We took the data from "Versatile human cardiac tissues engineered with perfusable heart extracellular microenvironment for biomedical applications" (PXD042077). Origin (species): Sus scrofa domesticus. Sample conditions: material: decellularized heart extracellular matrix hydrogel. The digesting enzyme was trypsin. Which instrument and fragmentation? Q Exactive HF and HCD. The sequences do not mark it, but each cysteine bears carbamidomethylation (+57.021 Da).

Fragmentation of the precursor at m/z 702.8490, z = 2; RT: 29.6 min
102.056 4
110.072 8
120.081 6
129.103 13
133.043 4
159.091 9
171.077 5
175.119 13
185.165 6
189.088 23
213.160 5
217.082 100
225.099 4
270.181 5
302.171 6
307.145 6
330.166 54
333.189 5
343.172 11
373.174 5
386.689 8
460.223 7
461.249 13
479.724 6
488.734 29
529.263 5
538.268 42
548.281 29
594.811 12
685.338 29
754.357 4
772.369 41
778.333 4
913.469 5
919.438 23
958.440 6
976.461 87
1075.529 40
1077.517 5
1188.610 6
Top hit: SEIVGFSHSGAASR
Reliability: 99%
Modifications: none; Formula: C59H93N19O21; Mass error: +2.9 ppm; Neutral mass: 1403.683 Da
Identified fragments: 102.06 imm. E, 110.07 imm. H, 120.08 imm. F, 175.12 y1, 185.17 int. IV-CO, 189.09 a2, 213.16 int. IV, 217.08 b2, 225.10 int. SH, 270.18 int. IVG, 302.17 a3, 330.17 b3, 333.19 y3, 343.17 y7^2+, 386.69 y8^2+, 460.22 y9^2+, 461.25 y5, 479.72 y10-H2O^2+, 488.73 y10^2+, 529.26 y11-H2O^2+, 538.27 y11^2+, 548.28 y6, 594.81 y12^2+, 685.34 y7, 754.36 y8-H2O, 772.37 y8, 919.44 y9, 976.46 y10, 1075.53 y11, 1188.61 y12